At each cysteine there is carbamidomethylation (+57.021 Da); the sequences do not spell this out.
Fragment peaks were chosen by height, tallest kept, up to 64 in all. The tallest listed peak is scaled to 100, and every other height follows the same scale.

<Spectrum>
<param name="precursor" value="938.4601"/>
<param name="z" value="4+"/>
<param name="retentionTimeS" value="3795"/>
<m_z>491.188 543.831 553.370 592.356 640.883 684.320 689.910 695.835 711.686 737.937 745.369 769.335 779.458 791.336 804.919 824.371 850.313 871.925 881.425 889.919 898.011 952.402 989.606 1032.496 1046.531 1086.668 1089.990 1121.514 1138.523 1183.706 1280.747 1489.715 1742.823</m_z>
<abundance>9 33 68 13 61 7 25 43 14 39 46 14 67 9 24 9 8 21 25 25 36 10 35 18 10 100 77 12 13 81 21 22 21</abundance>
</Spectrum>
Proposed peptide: KPSKYPLCSADAAVSTT(+79.97)PPGS(+79.97)PPPPPPLPEPPVLK with an M+1 precursor [very low, 20%] or KPSKY(+79.97)PLCSADAAVSTTPPGS(+79.97)PPPPPPLPEPPVLK with an M+1 precursor [very low, 10%] or KPSKYPLCSADAAVS(+79.97)TTPPGS(+79.97)PPPPPPLPEPPVLK with an M+1 precursor [very low, 10%] or KPS(+79.97)KYPLCSADAAVSTTPPGS(+79.97)PPPPPPLPEPPVLK with an M+1 precursor [very low, 5%]
The site of the modification is ambiguous.
Observed mass: 3749.811 Da (M+1 peak)
Matched peaks (first sequence): y10 at 1086.668; y11 at 1183.706; y5 at 553.370; y7 at 779.458; y12++ at 640.883; y14++ at 737.937; y18-H3PO4++ at 898.011; y9 at 989.606; y10++ at 543.831; y12 at 1280.747; y11++ at 592.356

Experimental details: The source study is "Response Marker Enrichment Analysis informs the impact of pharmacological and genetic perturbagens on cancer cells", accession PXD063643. Sample organism: Homo sapiens. Experimental condition: strain: HL-60; material: acute myeloid leukaemia cell line cells; health: acute myeloid leukaemia; treatment: cytarabine; dose: 2 µM; time: 2 h; extract: phosphopeptide enrichment (TiO2). Digest: trypsin. MS instrument: Q Exactive.